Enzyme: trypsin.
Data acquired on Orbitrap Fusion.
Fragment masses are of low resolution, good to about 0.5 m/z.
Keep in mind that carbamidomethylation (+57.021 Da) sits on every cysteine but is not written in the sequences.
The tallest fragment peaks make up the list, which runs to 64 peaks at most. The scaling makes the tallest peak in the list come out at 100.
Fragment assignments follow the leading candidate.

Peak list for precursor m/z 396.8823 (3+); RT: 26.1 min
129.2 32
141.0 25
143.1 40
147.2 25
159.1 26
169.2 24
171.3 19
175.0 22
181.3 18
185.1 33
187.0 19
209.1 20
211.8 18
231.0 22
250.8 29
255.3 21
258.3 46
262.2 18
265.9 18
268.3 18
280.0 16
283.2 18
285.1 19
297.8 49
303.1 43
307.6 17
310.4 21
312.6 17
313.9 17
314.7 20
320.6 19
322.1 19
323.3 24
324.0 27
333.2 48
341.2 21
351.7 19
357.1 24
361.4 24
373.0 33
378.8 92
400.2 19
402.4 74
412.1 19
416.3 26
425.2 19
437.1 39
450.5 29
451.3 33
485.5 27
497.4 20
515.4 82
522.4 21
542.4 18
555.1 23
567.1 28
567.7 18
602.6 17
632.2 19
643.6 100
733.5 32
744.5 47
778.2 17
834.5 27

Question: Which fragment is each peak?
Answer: 147.2 (y1 +K), 303.1 (y2 +R), 402.4 (y3 +V), 515.4 (y4 +I), 258.3 (y4^2), 643.6 (y6 +GA), 744.5 (y7 +T), 373.0 (y7^2), 416.3 (y8^2 +S), 187.0 (b2 +EG), 169.2 (b2-H2O), 283.2 (b4-H2O), 159.1 (a2)

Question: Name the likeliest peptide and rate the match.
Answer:
#1 EGGGGSTGAIVRK: 0.99